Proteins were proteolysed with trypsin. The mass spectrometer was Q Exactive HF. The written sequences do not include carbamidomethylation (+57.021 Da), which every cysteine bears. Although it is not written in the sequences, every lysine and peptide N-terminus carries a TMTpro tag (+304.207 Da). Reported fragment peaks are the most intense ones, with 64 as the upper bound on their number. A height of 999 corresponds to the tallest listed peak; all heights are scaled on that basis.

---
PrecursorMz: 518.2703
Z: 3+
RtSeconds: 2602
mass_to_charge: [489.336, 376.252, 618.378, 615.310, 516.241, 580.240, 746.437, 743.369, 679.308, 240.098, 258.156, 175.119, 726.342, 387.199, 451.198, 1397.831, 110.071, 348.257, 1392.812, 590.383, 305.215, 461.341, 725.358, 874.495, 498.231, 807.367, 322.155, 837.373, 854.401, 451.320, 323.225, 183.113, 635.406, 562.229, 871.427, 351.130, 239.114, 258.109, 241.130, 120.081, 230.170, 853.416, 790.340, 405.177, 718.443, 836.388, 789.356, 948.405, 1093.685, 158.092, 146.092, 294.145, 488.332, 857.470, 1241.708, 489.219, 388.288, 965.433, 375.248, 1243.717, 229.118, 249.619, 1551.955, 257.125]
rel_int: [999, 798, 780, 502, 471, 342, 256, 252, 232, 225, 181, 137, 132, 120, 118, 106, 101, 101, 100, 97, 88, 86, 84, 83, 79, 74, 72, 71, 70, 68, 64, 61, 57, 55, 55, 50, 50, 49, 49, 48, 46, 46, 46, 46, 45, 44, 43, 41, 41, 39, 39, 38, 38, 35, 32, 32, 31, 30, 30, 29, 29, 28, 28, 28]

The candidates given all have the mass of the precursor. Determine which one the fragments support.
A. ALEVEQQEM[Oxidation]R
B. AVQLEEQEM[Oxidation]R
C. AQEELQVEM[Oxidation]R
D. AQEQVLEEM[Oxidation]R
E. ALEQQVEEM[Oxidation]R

E (ALEQQVEEM[Oxidation]R).

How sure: 99%
Peak identities: y1-NH3 (158.09); y1 (175.12); internal VE (229.12); internal EQ-H2O (240.10); internal QQ (257.13); internal EQ (258.11); y2-CH4SO (258.16); cleaved tag (305.22); y2 (322.16); a1 (348.26); b1 (376.25); y3-CH4SO (387.20); y3 (451.20); a2 (461.34); b2 (489.34); y4-CH4SO (516.24); y4-H2O (562.23); y4 (580.24); a3 (590.38); y5-CH4SO (615.31); b3 (618.38); y5 (679.31); a4 (718.44); y6-CH4SO (743.37); b4 (746.44); y6-H2O (789.36); y6-NH3 (790.34); y6 (807.37); b5-NH3 (857.47); y7-CH4SO (871.43); b5 (874.50)